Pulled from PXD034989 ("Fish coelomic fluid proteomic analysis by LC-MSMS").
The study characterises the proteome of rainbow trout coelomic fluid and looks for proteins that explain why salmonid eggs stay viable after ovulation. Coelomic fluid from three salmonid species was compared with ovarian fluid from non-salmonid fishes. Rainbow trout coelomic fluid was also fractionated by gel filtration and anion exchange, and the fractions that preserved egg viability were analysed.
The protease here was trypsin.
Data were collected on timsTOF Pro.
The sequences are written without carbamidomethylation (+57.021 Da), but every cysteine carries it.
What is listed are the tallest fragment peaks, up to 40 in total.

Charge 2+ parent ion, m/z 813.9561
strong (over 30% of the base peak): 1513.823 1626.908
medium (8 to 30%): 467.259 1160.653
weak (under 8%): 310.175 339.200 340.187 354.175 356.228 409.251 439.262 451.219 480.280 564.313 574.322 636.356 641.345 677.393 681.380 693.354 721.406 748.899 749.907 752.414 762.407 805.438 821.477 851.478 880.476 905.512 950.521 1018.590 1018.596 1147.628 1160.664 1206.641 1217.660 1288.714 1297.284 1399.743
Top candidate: LPGAQPLEVLEAVYK
Certainty: confident, 99%
Other contenders: none
Modifications: none
Theoretical neutral mass: 1625.9029 Da
Precursor error: -3.2 ppm
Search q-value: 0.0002
Measured neutral mass: 1625.898 Da
Explained peaks: 310.18: y2, 339.20: b4, 340.19: int(PLE), 354.18: int(PGAQ), 409.25: y3, 439.26: a5, 467.26: b5, 480.28: y4, 564.31: b6, 636.36: y11-NH3 2+, 677.39: b7, 681.38: int(PLEVLE), 748.90: y14-NH3 2+, 805.44: precursor-NH3 2+, 821.48: y7, 905.51: b9, 950.52: y8, 1018.60: b10, 1147.63: b11, 1160.65: y10, 1288.71: y11, 1399.74: y13-NH3, 1513.82: y14, 1626.91: precursor